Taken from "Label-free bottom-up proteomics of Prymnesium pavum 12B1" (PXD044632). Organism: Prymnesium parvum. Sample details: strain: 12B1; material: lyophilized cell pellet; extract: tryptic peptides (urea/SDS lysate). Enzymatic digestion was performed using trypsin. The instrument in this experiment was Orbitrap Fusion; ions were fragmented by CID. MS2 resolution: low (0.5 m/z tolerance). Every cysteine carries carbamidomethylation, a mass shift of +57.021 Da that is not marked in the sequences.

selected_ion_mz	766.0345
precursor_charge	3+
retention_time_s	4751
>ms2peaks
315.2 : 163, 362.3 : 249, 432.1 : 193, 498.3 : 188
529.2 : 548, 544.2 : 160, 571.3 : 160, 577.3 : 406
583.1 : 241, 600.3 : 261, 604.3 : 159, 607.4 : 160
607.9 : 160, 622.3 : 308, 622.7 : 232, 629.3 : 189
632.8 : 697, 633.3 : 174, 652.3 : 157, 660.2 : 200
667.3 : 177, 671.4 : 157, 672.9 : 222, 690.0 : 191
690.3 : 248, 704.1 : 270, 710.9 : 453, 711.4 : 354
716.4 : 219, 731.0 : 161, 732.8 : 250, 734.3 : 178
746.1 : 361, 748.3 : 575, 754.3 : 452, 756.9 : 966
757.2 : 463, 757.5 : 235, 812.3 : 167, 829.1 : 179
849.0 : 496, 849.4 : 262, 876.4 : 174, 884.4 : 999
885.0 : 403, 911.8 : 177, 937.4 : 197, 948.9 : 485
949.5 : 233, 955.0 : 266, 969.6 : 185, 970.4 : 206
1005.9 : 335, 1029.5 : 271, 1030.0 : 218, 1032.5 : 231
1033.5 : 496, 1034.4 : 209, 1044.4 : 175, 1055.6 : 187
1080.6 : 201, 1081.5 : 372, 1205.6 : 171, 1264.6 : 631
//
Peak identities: 711.4 y_5, 812.3 y_6 +T, 1264.6 y_11, 632.8 y_11++, 710.9 y_12++ +R, 849.0 y_14++ +YL, 884.4 y_15++ +A, 948.9 y_16++ +E, 1005.9 y_17++ +N, 1055.6 y_18++ +V, 529.2 b_5, 600.3 b_6 +A, 876.4 b_8 +YL, 1032.5 b_9 +R, 622.3 b_11++ +PL, 937.4 b_17++
Possible identities:
* ADVNEAYLRPLGGQTQCEFK	almost certain, 99%
Modifications: only the fixed ones; Elemental formula: C99H154N28O33S; Monoisotopic mass: 2295.0954 Da; Mass error: -6.0 ppm; Order not shown by the fragments: A1-D2, Y7-L8, P10-L11, G12-Q14, Q16-C17, E18-K20